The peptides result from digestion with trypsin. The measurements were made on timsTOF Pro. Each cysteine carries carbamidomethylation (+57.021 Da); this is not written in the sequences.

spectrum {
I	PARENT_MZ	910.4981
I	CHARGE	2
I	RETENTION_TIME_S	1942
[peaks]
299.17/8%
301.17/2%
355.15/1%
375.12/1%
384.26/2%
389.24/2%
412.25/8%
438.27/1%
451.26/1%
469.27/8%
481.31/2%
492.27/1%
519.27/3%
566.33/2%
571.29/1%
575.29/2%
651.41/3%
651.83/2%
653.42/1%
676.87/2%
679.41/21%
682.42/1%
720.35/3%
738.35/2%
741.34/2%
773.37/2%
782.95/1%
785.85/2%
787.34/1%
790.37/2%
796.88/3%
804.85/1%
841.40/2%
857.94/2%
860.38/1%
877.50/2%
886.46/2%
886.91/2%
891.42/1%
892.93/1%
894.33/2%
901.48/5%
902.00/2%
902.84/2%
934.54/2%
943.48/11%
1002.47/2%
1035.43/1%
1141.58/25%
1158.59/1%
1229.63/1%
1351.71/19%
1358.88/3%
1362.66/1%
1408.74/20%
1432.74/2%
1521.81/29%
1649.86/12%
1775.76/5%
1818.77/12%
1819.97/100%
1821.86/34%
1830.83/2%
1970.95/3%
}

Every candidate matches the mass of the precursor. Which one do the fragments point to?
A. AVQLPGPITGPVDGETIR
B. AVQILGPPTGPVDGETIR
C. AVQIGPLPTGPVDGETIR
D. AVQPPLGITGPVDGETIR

Final answer: C, AVQIGPLPTGPVDGETIR. A count of matched b and y ions gives 11 for A, 13 for B, 16 for C and 8 for D.

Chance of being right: 99%
Peak annotations: [(389.24, "y3"), (886.46, "y8"), (943.48, "y9"), (1141.58, "y11"), (571.29, "y11(2+)"), (1351.71, "y13"), (1408.74, "y14"), (1521.81, "y15"), (1649.86, "y16"), (299.17, "b3"), (412.25, "b4"), (469.27, "b5"), (566.33, "b6"), (679.41, "b7"), (877.50, "b9"), (934.54, "b10"), (451.26, "b5-18"), (384.26, "a4"), (901.48, "prec-18(2+)"), (902.00, "prec-17(2+)"), (1819.97, "prec")]